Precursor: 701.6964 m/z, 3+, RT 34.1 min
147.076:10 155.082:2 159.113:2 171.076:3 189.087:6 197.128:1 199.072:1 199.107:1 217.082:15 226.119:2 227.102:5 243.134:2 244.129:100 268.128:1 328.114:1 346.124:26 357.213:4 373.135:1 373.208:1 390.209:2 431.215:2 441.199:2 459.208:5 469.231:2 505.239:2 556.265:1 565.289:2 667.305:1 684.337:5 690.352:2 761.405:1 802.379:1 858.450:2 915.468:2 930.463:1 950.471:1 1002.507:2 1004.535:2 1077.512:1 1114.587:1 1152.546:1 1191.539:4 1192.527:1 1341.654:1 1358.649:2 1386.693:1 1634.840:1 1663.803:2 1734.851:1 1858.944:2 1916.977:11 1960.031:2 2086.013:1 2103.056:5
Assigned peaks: 390.209 = y4, 505.239 = y5, 690.352 = y7, 761.405 = y8, 858.450 = y9, 915.468 = y10, 1002.507 = y11, 1634.840 = y18, 930.463 = y21++, 1916.977 = y22, 244.129 = b3, 469.231 = b6, 1004.535 = b12, 950.471 = y22-NH3++, 226.119 = b3-H2O, 159.113 = a2, 2103.056 = p, 155.082 = int(GP)
Candidate: SVGPAGPRGPAGPSGPAGKDGRTG (prob. 0.90)
Modified residues: none | Monoisotopic mass: 2102.0617 Da | Matched intensity: 54% | Cleavages seen: 11 of 23 | Species: Homo sapiens

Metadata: Source organism: Homo sapiens. Sample conditions: material: tooth enamel (archaeological remains). Protease digestion: not performed. Mass spectrometer used: Q Exactive.